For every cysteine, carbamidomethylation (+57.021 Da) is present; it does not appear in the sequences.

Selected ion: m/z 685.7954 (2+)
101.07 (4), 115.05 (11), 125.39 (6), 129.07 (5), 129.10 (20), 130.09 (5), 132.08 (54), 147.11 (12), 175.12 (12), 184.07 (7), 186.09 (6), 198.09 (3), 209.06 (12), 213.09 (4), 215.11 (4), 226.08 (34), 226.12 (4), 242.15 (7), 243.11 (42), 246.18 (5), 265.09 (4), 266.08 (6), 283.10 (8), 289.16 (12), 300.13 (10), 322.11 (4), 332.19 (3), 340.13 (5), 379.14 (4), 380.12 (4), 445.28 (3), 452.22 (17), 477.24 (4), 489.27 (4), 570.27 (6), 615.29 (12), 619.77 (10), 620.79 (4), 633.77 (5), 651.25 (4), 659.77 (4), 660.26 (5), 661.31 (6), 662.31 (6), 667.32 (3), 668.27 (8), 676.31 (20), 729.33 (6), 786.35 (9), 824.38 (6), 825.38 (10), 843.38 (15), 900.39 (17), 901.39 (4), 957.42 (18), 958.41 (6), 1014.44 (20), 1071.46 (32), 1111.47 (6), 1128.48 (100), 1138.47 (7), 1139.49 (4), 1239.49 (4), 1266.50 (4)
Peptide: NQGGGGGGGNYYNR
Posterior probability: 0.99
PTMs: none | Calculated mass: 1369.5759 Da | Precursor mass error: +0.2 ppm | Matched intensity: 56% | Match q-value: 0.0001 | Protein: Eukaryotic translation initiation factor 3 subunit C (AXG93_1247s1120, A0A176WN22) | Location: 900-913 | Organism: Marchantia polymorpha | Neutral mass: 1369.576 Da | Residues the ladder does not order: N1-Q2
Annotation: [(1128.48, "y12+"), (243.11, "b2+"), (226.08, "b2-NH3+"), (1071.46, "y11+"), (1014.44, "y10+"), (957.42, "y9+"), (900.39, "y8+"), (452.22, "y3+"), (843.38, "y7+"), (615.29, "y4+"), (175.12, "y1+"), (289.16, "y2+"), (115.05, "int. GG"), (300.13, "b3+"), (786.35, "y6+"), (283.10, "b3-NH3+"), (729.33, "y5+"), (186.09, "int. QG"), (340.13, "b4-NH3+"), (101.07, "imm. Q"), (215.11, "a2+")]

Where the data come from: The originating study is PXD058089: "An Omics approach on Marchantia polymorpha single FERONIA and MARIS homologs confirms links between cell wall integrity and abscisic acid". Sample from Marchantia polymorpha. The digesting enzyme was trypsin. MS2 spectra: HCD, acquired on Q Exactive Plus.